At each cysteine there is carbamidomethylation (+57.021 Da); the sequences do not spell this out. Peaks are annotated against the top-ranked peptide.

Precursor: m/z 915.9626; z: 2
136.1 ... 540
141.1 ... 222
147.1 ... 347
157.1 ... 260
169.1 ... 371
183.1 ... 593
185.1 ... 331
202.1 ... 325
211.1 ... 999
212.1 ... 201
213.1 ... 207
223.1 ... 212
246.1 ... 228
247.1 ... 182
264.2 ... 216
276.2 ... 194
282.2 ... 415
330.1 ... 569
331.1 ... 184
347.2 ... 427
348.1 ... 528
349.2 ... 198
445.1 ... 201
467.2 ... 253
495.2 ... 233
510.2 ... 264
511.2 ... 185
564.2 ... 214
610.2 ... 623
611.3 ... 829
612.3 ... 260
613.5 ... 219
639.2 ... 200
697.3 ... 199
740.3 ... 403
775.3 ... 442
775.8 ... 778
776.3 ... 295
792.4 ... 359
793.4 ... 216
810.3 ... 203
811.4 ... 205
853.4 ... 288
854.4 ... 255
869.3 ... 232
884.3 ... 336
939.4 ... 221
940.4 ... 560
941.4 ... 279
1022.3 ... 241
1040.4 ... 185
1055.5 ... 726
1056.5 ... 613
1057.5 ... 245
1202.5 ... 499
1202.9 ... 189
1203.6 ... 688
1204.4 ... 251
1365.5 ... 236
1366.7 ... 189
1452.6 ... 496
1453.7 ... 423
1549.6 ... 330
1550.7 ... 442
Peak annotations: 136.1 is Y immonium, 147.1 is y1, 183.1 is a2, 211.1 is b2, 246.1 is y2, 264.2 is b3-H2O, 282.2 is b3, 330.1 is y3-NH3, 347.2 is y3, 510.2 is y4, 611.3 is y5, 612.3 is y5 isotope, 740.3 is y6, 775.8 is y13²⁺, 853.4 is y7, 940.4 is y8, 941.4 is y8 isotope, 1055.5 is y9, 1056.5 is y9 isotope, 1202.5 is y10, 1365.5 is y11, 1452.6 is y12, 1453.7 is y12 isotope, 1549.6 is y13
Peptide: LPAPSYFDSLETYTVK
Certainty: 99%
Mods: none
Chemical formula: C86H127N17O27
Mass error: +1.0 ppm
Matched intensity: 51%
Bond coverage: 14 of 15
Protein: Nuclease (SNase-like) (Tery_0881, Q117P1)
Measured neutral mass: 1829.911 Da
Order not fixed by the main ion series: L1-P2

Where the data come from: Sample source (organism): Trichodesmium erythraeum IMS101. Experimental condition: strain: IMS101. The peptides result from digestion with trypsin. MS instrument: Orbitrap Fusion. MS2 resolution: low (0.5 m/z tolerance).